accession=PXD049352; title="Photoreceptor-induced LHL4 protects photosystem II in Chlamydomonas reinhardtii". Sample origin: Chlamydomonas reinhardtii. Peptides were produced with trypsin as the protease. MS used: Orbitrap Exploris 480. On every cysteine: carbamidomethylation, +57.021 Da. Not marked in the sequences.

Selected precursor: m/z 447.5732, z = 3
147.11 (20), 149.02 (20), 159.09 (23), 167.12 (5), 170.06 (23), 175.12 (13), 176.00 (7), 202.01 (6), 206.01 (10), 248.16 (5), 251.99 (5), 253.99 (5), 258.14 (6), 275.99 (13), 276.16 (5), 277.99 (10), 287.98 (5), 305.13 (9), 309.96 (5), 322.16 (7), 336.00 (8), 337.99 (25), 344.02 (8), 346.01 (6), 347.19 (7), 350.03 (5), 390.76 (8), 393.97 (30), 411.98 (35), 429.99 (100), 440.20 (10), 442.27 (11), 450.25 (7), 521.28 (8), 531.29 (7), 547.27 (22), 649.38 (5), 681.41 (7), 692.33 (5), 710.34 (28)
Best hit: DGSPTALKEPPTK [highly likely]
Calculated monoisotopic mass: 1339.6983 Da
Intensity explained: 11%
Backbone bonds with an ion: 3 of 12
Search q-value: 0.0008
Protein's organism: Chlamydomonas reinhardtii
Fragment annotation: 147.11 (y1); 248.16 (y2); 442.27 (y4); 547.27 (b11^2+)